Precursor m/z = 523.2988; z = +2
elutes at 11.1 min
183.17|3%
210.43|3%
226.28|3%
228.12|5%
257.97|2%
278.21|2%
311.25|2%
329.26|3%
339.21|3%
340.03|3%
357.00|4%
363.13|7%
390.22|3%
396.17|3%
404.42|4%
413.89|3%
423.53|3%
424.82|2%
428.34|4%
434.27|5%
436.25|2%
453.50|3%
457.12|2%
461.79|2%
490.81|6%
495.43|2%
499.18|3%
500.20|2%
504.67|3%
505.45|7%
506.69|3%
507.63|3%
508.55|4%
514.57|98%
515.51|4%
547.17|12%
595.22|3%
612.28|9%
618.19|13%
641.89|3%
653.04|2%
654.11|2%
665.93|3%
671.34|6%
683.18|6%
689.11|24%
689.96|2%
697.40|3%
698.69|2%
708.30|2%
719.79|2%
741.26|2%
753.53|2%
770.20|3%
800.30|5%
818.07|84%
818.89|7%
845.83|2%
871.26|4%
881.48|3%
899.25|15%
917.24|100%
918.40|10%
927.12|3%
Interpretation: KVEAALASEK [99%]
Matched intensity: 78%; Backbone bonds with an ion: 9 of 9; From protein: Small ribosomal subunit protein uS19 (rpsS, A0A2T5IP91); Species: Trichococcus patagoniensis; Precursor neutral mass: 1044.583 Da
Identified fragments: [(363.13, "y3 +SEK"), (434.27, "y4 +A"), (547.17, "y5 +L"), (618.19, "y6 +A"), (689.11, "y7 +A"), (818.07, "y8 +E"), (917.24, "y9 +V"), (228.12, "b2 +KV"), (357.00, "b3 +E"), (499.18, "b5 +AA"), (612.28, "b6 +L"), (683.18, "b7 +A"), (770.20, "b8 +S"), (899.25, "b9 +E"), (257.97, "y2-H2O"), (800.30, "y8-H2O"), (339.21, "b3-H2O"), (340.03, "b3-NH3"), (595.22, "b6-NH3"), (514.57, "prec-H2O(2+)"), (689.96, "y7+i"), (818.89, "y8+i"), (918.40, "y9+i")]

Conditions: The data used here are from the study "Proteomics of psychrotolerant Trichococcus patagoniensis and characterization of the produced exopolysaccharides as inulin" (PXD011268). Organism: Trichococcus patagoniensis. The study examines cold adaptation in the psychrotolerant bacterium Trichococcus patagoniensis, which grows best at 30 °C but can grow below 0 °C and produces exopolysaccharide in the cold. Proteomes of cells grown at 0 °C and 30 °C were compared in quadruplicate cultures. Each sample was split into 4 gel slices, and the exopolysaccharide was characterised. Sample conditions: strain: DSM 18806T; material: cells; treatment: growth at 30 °C; extract: French press lysate, in-gel tryptic digest; fraction: gel slice d. Peptides were generated by digestion with trypsin. Acquisition: CID on LTQ Orbitrap. Expect fragment mass errors of up to 0.5 m/z.